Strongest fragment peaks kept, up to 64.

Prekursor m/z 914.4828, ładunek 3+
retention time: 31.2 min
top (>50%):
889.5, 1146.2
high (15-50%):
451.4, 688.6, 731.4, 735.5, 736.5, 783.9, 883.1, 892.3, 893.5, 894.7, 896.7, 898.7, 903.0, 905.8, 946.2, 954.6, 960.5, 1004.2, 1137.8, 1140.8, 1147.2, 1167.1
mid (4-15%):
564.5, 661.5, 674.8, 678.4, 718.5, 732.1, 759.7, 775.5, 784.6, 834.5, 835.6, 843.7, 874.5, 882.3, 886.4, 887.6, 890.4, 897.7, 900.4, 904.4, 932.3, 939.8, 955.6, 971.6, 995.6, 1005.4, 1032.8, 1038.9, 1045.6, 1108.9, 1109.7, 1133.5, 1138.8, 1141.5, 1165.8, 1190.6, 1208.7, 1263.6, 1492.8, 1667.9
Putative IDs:
- (+304.21)-NVGLSETQNGGMSQEAVGNIK(+304.21) [very high]
Chemical formula: C102[13C]14H195N29[15N]4O40S; Precursor error: -1.6 ppm; Matched intensity: 37%; Protein's organism: Homo sapiens; Measured neutral mass: 2740.427 Da; Order not fixed by the main ion series: N1-L4, T7-Q8, N9-M12, S13-E15
Interpreted peaks: y(1) (451.4); y(2) (564.5); y(3)-17 (661.5); y(3) (678.4); b(4) (688.6); y(4)-17 (718.5); y(4) (735.5); y(4) isotope (736.5); b(5) (775.5); y(5) (834.5); y(5) isotope (835.6); y(6)-18 or b(6)-17 (887.6); b(6) (904.4); y(6) (905.8); b(16)(2+) (954.6); b(17)(2+) (1004.2); b(18)(2+) (1032.8); b(8) (1133.5); b(20)(2+) (1146.2); b(12) (1492.8)

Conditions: The biological material was derived from Homo sapiens. The sample: strain: HEK293T; material: cultured cells; extract: AHA-labelled newly synthesized proteins, streptavidin enrichment. The digest was prepared with trypsin. Fragmentation: CID; instrument: Orbitrap Fusion Lumos. MS2 resolution: low (0.5 m/z tolerance).